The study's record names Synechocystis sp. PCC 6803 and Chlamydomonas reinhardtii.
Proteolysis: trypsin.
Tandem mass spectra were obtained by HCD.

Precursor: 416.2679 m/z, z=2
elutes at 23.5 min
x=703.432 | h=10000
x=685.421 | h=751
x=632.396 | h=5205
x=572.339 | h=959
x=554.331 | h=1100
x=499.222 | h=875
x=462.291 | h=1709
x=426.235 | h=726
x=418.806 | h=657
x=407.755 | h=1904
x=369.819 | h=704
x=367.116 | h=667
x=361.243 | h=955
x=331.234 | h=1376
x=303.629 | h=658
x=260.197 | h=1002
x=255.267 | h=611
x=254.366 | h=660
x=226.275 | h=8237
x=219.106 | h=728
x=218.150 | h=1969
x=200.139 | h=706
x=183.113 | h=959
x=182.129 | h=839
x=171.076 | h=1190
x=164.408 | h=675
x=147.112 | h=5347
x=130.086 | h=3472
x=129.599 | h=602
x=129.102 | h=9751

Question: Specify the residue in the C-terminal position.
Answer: K, lysine.

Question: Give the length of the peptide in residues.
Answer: 8 amino acid residues.

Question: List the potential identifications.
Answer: KAGITTLK (almost certain, 99%)

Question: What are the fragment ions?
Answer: 129.10 = y1-H2O, 130.09 = y1-NH3, 147.11 = y1, 182.13 = b2-H2O, 183.11 = b2-NH3, 200.14 = b2, 260.20 = y2, 361.24 = y3, 407.76 = prec-NH3²⁺, 462.29 = y4, 554.33 = b6-H2O, 572.34 = b6, 632.40 = y6, 685.42 = b7, 703.43 = y7